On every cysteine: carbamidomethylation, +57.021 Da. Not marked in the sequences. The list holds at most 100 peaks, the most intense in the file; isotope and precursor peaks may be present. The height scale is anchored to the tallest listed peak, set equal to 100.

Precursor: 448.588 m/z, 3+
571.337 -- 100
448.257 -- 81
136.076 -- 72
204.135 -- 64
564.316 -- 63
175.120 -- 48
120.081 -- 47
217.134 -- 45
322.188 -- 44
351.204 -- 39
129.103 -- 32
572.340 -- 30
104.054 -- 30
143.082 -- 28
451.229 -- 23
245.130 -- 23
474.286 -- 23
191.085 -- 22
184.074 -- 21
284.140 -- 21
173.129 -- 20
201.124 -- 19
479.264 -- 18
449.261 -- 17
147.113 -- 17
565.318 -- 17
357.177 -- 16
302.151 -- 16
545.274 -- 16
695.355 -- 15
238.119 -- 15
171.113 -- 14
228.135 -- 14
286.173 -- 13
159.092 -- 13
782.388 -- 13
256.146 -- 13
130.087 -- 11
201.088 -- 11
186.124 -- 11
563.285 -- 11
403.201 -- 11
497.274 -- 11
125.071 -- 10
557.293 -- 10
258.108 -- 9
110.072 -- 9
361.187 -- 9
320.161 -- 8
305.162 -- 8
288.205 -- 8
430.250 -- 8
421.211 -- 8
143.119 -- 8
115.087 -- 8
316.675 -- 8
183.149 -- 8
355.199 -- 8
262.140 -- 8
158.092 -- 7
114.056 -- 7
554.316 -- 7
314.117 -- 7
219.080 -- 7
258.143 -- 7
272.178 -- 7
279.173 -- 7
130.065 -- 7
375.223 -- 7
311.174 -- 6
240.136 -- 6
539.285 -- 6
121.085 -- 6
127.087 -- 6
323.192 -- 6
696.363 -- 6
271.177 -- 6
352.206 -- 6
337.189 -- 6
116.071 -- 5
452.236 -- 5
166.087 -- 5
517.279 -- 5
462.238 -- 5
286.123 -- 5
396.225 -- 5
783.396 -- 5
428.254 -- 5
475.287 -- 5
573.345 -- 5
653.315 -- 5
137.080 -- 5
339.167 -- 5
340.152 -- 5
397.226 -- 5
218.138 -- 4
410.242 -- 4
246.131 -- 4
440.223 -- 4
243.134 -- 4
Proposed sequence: EKAAYPLPWLR (secure, 99%)
Mods: none; Molecular formula: C65H98N16O15; Monoisotopic mass: 1342.7398 Da; Protein match: Glycine cleavage system P protein (NCU02475, Q7SG89); Residues: 1049-1059; Observed mass: 1342.742 Da; Order not shown by the fragments: E1-K2, A3-Y5, P6-L7
Peak labels:
- immonium Y, 136.08
- immonium Y M+1, 137.08
- y1-NH3, 158.09
- immonium W, 159.09
- y1, 175.12
- b2-H2O, 240.14
- b2, 258.14
- y2-NH3, 271.18
- y4^2, 286.17
- y2, 288.21
- b3-H2O, 311.17
- int. LPW, 397.23
- int. AAYP, 403.20
- y3, 474.29
- y3 M+1, 475.29
- b5-H2O, 545.27
- y4-NH3, 554.32
- b5, 563.29
- y4, 571.34
- y4 M+1, 572.34
- y4 M+2, 573.35

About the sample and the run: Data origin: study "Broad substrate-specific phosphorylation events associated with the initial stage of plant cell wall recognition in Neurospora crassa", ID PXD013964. The origin of the sample is Neurospora crassa. The sample: strain: FGSC 2489; genotype: wild type; medium: Vogel's salts, pre-grown on 2% sucrose; treatment: D-xylose; dose: 2 mM; time: 2 minute. enzyme=trypsin. The measurements were made on Q Exactive.